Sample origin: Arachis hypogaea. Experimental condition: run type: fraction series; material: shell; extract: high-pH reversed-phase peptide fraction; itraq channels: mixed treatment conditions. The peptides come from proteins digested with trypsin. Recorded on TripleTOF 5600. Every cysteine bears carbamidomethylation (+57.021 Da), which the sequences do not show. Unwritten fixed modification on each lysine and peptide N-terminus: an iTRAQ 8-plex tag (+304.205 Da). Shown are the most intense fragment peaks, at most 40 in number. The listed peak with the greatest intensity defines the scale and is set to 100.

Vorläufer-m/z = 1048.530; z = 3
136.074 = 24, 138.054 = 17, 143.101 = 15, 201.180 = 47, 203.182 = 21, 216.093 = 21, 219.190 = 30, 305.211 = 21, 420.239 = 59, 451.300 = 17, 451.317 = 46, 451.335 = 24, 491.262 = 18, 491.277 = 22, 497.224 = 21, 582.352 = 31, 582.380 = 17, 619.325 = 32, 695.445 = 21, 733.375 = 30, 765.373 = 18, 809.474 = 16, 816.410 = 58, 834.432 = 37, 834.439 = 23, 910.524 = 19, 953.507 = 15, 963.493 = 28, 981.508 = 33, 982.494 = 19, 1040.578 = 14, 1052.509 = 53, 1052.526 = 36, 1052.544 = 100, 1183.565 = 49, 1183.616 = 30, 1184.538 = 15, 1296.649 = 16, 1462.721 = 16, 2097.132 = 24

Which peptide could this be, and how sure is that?
DAQNTFAMLTTFNEVDMTNLMK, secure

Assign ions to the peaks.
mz,ion
451.317,y(1)
582.352,y(2)
695.445,y(3)
809.474,y(4)
910.524,y(5)
420.239,b(1)
491.277,b(2)
619.325,b(3)
733.375,b(4)
834.432,b(5)
981.508,b(6)
1052.526,b(7)
1183.565,b(8)
1296.649,b(9)
816.410,b(5)-H2O
963.493,b(6)-H2O
305.211,tag ion

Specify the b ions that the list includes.
b1, b2, b3, b4, b5, b6, b7, b8 and b9.

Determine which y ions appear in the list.
y1, y2, y3, y4 and y5.

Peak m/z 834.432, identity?
Ion: b(5). m/z: 834.432. Corresponds to the first 5 residues (DAQNT), charge 1+.